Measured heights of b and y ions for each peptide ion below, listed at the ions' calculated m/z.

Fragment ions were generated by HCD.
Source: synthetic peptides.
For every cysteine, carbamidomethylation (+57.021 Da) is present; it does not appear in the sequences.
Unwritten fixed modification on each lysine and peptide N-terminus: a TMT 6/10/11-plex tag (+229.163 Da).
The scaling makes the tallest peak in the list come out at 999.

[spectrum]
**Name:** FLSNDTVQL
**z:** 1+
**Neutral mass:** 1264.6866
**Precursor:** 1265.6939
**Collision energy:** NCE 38
mz|rel_int|assignment
377.239|929|b1
490.323|509|b2
577.355|260|b3
691.398|170|b4
806.425|999|b5
889.463|110|y8
907.472|380|b6
1006.541|120|b7

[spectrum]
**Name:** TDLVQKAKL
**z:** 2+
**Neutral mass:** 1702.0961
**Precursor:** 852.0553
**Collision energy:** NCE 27
mz|rel_int|assignment
446.245|450|b2
489.360|120|y2
559.329|170|b3
560.397|160|y3
629.437|500|y7^2
658.397|200|b4
686.950|100|y8^2
786.508|999|b8^2
1045.713|230|y5
1143.714|150|b6
1144.782|160|y6

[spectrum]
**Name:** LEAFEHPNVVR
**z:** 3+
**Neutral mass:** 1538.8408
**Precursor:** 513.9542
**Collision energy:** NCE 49
mz|rel_int|assignment
175.119|450|y1
187.132|10|y3^2
274.187|100|y2
292.679|20|y5^2
343.254|340|b1
373.256|100|y3
472.297|999|b2
478.756|30|b6^2
487.299|250|y4
543.334|879|b3
584.352|589|y5
690.402|280|b4
721.410|50|y6
819.445|130|b5
850.453|10|y7
956.504|10|b6

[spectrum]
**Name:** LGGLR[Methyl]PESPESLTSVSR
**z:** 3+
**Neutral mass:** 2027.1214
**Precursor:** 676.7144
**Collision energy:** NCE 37
mz|rel_int|assignment
175.119|919|y1
343.254|310|b1
370.753|609|b5^2
448.251|160|y4
457.297|260|b3
483.800|619|b7^2
488.259|230|y9^2
527.316|420|b8^2
549.299|210|y5
570.381|410|b4
640.364|669|b10^2
644.823|240|y12^2
662.383|589|y6
683.880|929|b11^2
740.422|559|b12^2
749.415|639|y7
790.946|539|b13^2
814.934|120|y15^2
834.462|619|b14^2
843.444|719|y16^2
878.458|260|y8
883.996|220|b15^2
927.512|539|b16^2
975.511|999|y9
1062.543|739|y10
1191.585|150|y11
1288.638|779|y12

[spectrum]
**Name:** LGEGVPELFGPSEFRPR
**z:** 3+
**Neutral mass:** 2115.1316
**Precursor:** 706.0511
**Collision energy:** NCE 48
mz|rel_int|assignment
175.119|140|y1
272.172|230|y2
288.174|80|y4^2
343.254|230|b1
400.276|150|b2
428.273|20|y3
444.738|50|y7^2
473.249|60|y8^2
529.318|400|b3
546.783|20|y9^2
586.340|999|b4
603.325|10|y10^2
685.408|549|b5
716.373|10|y12^2
782.461|20|b6
791.416|20|y6
888.469|30|y7
911.504|130|b7
945.490|30|y8
1024.588|10|b8
1092.558|20|y9

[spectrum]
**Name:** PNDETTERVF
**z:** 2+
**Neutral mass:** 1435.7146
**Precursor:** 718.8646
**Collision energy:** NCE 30
mz|rel_int|assignment
166.086|40|y1
265.155|80|y2
421.256|240|y3
441.266|80|b2
550.298|40|y4
556.293|899|b3
586.791|999|b8^2
636.325|360|b9^2
651.346|30|y5
685.335|200|b4
752.394|180|y6
786.383|150|b5
881.436|609|y7
887.431|130|b6
996.463|40|y8
1016.473|150|b7

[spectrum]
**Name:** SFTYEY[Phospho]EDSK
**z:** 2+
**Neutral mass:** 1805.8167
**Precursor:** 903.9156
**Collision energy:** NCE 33
mz|rel_int|assignment
317.202|260|b1
376.276|250|y1
463.308|999|y2
464.271|220|b2
565.318|230|b3
578.335|170|y3
707.377|90|y4
728.382|170|b4
857.424|200|b5
950.407|120|y5
1079.450|70|y6
1229.496|60|b7
1242.513|140|y7
1343.561|110|y8
1344.523|350|b8
1490.629|70|y9

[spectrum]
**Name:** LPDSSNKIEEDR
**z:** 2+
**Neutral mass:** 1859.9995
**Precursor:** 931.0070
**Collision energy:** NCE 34
mz|rel_int|assignment
175.119|699|y1
290.146|280|y2
343.254|999|b1
419.188|180|y3
440.307|20|b2
548.231|100|y4
555.334|410|b3
600.853|40|b7^2
642.366|40|b4
653.844|250|y9^2
657.395|30|b8^2
661.315|90|y5
721.916|50|b9^2
729.398|30|b5
759.883|280|y11^2
786.438|20|b10^2
843.441|90|b6
843.951|90|b11^2
1018.573|70|y6
1200.699|50|b7
1219.648|60|y8
1306.680|719|y9
1313.783|20|b8
1421.707|70|y10
1442.826|30|b9
1518.760|859|y11
1571.868|30|b10
1686.895|190|b11

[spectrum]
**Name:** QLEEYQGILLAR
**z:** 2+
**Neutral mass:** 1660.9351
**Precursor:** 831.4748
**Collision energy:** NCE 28
mz|rel_int|assignment
175.119|500|y1
358.229|999|b1
471.313|500|b2
600.355|500|b3
729.398|500|b4
933.552|500|y8
1062.594|250|y9
1077.541|250|b7
1191.637|500|y10
1304.721|500|y11

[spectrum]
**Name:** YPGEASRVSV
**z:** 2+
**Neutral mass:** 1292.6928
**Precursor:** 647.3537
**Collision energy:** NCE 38
mz|rel_int|assignment
118.086|20|y1
205.118|110|y2
304.187|20|y3
393.234|849|b1
451.241|50|y9^2
460.288|10|y4
490.286|10|b2
495.764|270|b7^2
545.298|30|b8^2
547.320|80|y5
588.814|100|b9^2
618.357|170|y6
676.350|240|b4
747.400|160|y7
804.421|90|y8
834.419|70|b6
901.474|999|y9

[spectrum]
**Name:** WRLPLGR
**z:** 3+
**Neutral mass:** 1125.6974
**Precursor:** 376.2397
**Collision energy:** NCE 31
mz|rel_int|assignment
175.119|420|y1
221.642|240|y4^2
232.140|180|y2
286.679|679|b2^2
343.221|90|b3^2
345.224|230|y3
356.235|100|y6^2
416.250|180|b1
442.277|999|y4
448.289|40|b5^2
476.800|150|b6^2

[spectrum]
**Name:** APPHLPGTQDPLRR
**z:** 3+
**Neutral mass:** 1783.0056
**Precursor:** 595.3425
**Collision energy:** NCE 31
mz|rel_int|assignment
175.119|289|y1
271.182|999|y4^2
301.207|244|b1
316.690|621|b4^2
373.232|133|b5^2
398.260|111|b2
495.313|44|b3
520.286|511|y9^2
541.357|311|y4
576.828|89|y10^2
622.335|200|b10^2
632.372|244|b4
645.357|22|y11^2
656.384|22|y5
693.884|22|y12^2
742.410|355|y13^2
745.456|266|b5
805.454|155|b13^2
942.512|22|y8
1039.564|289|y9
1243.663|222|b10